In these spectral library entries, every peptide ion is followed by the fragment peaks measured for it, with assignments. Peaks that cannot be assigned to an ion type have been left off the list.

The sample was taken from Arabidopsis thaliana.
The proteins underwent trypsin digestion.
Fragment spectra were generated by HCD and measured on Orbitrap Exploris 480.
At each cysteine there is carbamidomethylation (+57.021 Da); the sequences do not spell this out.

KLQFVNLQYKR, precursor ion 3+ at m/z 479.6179
120.079 89 imm F
136.074 74 imm Y
175.117 85 y1
354.209 30 y5++
466.271 99 y3
577.310 37 y4-NH3
594.326 100 y4
707.415 50 y5
821.453 66 y6
920.516 36 y7
Confidence in the match: very strong

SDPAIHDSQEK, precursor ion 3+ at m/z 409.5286
129.101 100 y1-H2O
130.085 38 y1-NH3
147.111 38 y1
175.069 92 a2
203.063 54 b2
258.141 18 y2-H2O
282.179 11 PAI internal
342.171 13 y9+++
372.161 44 y6++
428.706 20 y7++
464.224 23 y8++
491.242 41 y4
512.755 40 y9++
606.266 42 y5
743.324 79 y6
856.406 25 y7
927.441 19 y8
Confidence in the match: very strong

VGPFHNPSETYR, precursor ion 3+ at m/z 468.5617
129.101 74 a2
136.074 43 imm Y
175.117 38 y1
252.106 31 HN internal
318.147 16 b6-NH3++
502.229 16 y8++
568.265 34 y4
652.795 19 y11++
752.345 100 y6
866.390 46 y7
Confidence in the match: very strong

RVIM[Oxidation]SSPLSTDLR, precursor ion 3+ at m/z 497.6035
175.117 21 y1
183.147 22 PL-CO internal
211.142 8 PL internal
256.172 9 b2
258.648 34 b4++
270.188 6 y2-H2O
288.199 73 y2
293.158 16 b5-H2O++
336.675 10 b6-H2O++
341.261 14 a3
369.256 52 b3
504.269 8 y4
514.240 6 PLSTD internal
516.288 32 b4
585.307 17 b5-H2O
591.300 58 y5
603.316 13 b5
626.349 6 b6-CH4SO
662.358 12 a6
672.336 11 b6-H2O
690.352 34 b6
704.384 29 y6
801.436 100 y7
Confidence in the match: very strong

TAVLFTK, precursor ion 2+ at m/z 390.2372
120.079 21 imm F
129.100 40 y1-H2O
130.085 10 y1-NH3
145.095 100 a2
147.110 32 y1
173.089 42 b2
248.157 40 y2
284.192 8 AVL internal
395.223 33 y3
508.305 33 y4
607.373 40 y5
678.409 18 y6
Confidence in the match: very strong